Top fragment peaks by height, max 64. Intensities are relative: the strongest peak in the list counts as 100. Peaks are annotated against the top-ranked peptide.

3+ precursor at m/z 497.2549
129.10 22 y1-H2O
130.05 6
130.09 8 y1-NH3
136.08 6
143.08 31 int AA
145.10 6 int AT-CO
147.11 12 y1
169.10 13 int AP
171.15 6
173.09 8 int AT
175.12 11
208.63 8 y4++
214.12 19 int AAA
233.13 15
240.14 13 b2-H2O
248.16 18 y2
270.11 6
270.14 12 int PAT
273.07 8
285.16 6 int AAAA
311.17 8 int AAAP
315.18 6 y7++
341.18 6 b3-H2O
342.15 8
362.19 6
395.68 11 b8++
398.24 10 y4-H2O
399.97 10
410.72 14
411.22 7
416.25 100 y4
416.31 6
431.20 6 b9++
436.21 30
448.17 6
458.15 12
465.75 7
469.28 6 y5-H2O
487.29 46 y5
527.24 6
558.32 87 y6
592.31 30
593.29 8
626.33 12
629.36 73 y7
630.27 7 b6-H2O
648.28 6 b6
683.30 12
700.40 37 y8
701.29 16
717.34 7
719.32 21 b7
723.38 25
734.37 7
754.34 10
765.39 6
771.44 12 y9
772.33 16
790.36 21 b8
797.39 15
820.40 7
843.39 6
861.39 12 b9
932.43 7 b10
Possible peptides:
#1 EKTDSSAAAAAAPATK, confident
Share of listed intensity explained: 65% | Peptide ends: one end was not made by the enzyme

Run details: Sample species: Arabidopsis thaliana. Thylakoids from rosettes solubilised with digitonin, fractions pelleted by differential centrifugation; short SDS-PAGE, in-gel trypsin digestion; C18 nanoLC 60 min gradient, Q Exactive HF data-dependent MS/MS, iRT peptides spiked. The sample: strain: Col-0; genotype: wild type; material: thylakoid grana fraction. Enzyme: trypsin. How were the ions fragmented? By HCD.